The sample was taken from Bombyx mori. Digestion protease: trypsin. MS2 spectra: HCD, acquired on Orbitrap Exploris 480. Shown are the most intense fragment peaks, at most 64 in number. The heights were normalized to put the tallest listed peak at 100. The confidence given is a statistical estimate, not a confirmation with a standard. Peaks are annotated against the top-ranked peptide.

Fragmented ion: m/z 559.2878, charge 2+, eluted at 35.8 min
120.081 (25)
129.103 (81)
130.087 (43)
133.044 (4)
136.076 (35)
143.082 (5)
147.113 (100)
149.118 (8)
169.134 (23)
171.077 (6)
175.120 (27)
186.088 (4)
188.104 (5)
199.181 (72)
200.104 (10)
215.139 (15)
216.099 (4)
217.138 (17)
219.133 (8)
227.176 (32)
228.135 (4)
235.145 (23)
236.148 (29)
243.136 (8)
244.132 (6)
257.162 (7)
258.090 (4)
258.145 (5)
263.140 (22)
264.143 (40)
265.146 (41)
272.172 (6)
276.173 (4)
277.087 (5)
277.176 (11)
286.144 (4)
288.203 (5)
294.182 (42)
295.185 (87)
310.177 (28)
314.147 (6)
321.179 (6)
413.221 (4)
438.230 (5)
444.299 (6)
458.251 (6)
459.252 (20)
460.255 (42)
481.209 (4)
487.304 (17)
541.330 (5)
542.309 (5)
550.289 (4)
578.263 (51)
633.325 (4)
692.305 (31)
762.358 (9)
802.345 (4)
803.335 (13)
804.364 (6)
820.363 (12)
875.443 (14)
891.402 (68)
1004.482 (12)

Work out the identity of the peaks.
* 147.11 = y1+
* 321.18 = y3+
* 481.21 = y4+
* 578.26 = y5+
* 692.31 = y6+
* 820.36 = y7+
* 891.40 = y8+
* 1004.48 = y9+
* 227.18 = b2+
* 129.10 = y1-H2O+
* 130.09 = y1-NH3+
* 803.34 = y7-NH3+
* 199.18 = a2+
* 550.29 = parent-H2O++
* 314.15 = internal AQN
* 133.04 = imm. C(cam)

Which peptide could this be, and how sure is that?
LLAQNPC(+57.02)SSK (confidence 99%)